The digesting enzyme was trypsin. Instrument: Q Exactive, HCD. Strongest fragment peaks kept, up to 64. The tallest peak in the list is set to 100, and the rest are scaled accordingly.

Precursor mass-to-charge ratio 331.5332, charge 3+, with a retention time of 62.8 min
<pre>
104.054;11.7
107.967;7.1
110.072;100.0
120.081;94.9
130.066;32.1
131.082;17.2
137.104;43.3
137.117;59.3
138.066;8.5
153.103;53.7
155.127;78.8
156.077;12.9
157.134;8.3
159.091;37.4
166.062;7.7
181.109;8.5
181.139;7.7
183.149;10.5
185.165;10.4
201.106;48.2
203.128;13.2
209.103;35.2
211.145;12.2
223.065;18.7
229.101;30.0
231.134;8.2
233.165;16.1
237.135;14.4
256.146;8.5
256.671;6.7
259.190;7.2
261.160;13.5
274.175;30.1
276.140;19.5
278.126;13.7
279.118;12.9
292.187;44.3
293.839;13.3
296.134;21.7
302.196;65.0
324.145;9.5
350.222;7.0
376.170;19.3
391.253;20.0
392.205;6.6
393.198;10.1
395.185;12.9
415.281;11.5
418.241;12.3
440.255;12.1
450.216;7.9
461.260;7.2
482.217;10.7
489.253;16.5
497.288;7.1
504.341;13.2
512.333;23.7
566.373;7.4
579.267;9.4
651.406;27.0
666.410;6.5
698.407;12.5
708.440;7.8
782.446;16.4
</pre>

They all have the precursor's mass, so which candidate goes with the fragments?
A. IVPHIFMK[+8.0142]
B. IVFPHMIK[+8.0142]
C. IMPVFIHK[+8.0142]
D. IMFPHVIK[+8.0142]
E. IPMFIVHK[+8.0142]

E fits best. Matched b and y fragment ions: 2 for A, 2 for B, 4 for C, 5 for D and 9 for E.

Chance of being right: 99%
Ions assigned: 155.13 (y(1)) | 292.19 (y(2)) | 391.25 (y(3)) | 504.34 (y(4)) | 651.41 (y(5)) | 782.45 (y(6)) | 440.26 (y(7)(2+)) | 293.84 (y(7)(3+)) | 211.15 (b(2)) | 489.25 (b(4)) | 137.12 (y(1)-H2O) | 274.18 (y(2)-H2O) | 183.15 (a(2)) | 461.26 (a(4)) | 350.22 (int IVH) | 376.17 (int PMF) | 497.29 (int FIVH) | 104.05 (M immonium) | 110.07 (H immonium) | 120.08 (F immonium)